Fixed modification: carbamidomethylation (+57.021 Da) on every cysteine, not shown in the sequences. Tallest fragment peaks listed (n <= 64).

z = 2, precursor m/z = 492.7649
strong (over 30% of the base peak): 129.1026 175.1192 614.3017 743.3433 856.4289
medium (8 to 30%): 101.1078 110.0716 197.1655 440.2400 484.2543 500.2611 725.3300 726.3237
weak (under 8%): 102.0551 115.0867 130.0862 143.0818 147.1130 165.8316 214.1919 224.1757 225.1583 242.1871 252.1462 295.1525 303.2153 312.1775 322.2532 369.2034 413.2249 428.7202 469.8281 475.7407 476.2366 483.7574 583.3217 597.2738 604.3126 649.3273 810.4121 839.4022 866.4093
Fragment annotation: 175.12 [y1], 312.18 [y2], 413.22 [y3], 500.26 [y4], 614.30 [y5], 743.34 [y6], 856.43 [y7], 428.72 [y7++], 242.19 [b2], 810.41 [b7], 295.15 [y2-NH3], 597.27 [y5-NH3], 725.33 [y6-H2O], 726.32 [y6-NH3], 839.40 [y7-NH3], 224.18 [b2-H2O], 225.16 [b2-NH3], 101.11 [a1], 214.19 [a2], 483.76 [precursor-H2O++], 484.25 [precursor-NH3++], 102.06 [immonium E], 110.07 [immonium H]
Best hit: KLENSTHR
Reliability: 99%
Theoretical neutral mass: 983.5148 Da
Error: +0.4 ppm
Explained intensity: 68%

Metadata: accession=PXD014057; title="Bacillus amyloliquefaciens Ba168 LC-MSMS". This one is from Bacillus amyloliquefaciens. Sample details: strain: Ba168 (CGMCC 6462); material: culture supernatant proteins; medium: inorganic nitrogen medium (glucose, ammonium sulfate); time: 72 h; extract: ammonium sulfate precipitate, tryptic digest. Peptides were generated by digestion with trypsin. Data were collected on Q Exactive.